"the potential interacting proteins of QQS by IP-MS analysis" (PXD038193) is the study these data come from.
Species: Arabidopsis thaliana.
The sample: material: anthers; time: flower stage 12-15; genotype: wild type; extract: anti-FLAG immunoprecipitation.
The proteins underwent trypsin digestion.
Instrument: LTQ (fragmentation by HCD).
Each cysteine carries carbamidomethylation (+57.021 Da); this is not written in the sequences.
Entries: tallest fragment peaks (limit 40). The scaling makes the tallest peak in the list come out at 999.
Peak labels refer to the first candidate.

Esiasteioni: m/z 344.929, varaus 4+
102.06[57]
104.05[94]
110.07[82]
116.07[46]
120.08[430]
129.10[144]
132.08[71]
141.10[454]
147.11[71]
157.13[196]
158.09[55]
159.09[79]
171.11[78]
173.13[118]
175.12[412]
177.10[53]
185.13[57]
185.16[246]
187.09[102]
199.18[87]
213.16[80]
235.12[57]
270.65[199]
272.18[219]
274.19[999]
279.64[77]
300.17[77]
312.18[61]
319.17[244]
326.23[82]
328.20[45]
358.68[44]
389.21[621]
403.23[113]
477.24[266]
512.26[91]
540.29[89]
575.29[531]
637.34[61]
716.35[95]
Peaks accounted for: y(1) +R 175.12, y(3) +VE 403.23, y(4) +H 540.29, y(4)²⁺ 270.65, y(5) +P 637.34, y(5)²⁺ 319.17, y(1)-NH3 158.09, immonium E 102.06, immonium H 110.07, immonium F 120.08
Shortlist:
#1 KFTSEFPHVER [fairly high, 90%]
Modified residues: none; Calculated monoisotopic mass: 1375.6884 Da; Explained intensity: 25%; Backbone bonds with an ion: 4 of 10; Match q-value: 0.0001; From protein: Probable elongation factor 1-gamma 1 (At1g09640, O04487); Protein positions: 178-188; Protein's organism: Arabidopsis thaliana; Observed mass: 1375.687 Da; Order not shown by the fragments: K1-F6, V9-E10